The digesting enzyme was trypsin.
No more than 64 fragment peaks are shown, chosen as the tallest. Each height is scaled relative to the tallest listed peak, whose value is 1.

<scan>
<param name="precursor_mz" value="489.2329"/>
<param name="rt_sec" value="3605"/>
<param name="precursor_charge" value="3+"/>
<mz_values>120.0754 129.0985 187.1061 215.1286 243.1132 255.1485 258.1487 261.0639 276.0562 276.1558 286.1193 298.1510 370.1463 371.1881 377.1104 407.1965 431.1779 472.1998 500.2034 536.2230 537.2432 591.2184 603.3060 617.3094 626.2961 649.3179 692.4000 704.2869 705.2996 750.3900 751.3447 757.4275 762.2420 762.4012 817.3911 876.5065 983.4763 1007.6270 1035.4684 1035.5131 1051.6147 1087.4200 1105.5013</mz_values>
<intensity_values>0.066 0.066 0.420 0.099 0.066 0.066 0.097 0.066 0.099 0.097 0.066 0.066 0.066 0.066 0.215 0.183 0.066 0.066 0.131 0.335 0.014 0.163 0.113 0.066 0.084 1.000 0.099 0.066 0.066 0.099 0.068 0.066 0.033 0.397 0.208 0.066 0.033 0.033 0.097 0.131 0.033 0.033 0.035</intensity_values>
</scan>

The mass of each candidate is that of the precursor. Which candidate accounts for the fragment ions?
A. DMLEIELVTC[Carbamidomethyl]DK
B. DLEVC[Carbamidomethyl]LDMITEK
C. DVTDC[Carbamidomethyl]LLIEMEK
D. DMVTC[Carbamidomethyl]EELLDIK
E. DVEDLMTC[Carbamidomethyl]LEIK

DVTDC[Carbamidomethyl]LLIEMEK, option C.

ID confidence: 99%
Peaks accounted for: y5 649.3179 | a2 187.1061 | y6 762.4012 | y4 536.2230 | internal TDC[Carbamidomethyl] 377.1104 | b7 817.3911 | y3 407.1965 | b5 591.2184 | y8 1035.5131 | y2-H2O 258.1487 | y2 276.1558 | y10^2+ 626.2961 | y1-H2O 129.0985 | b3-H2O 298.1510 | b4 431.1779 | y10-H2O^2+ 617.3094 | b6 704.2869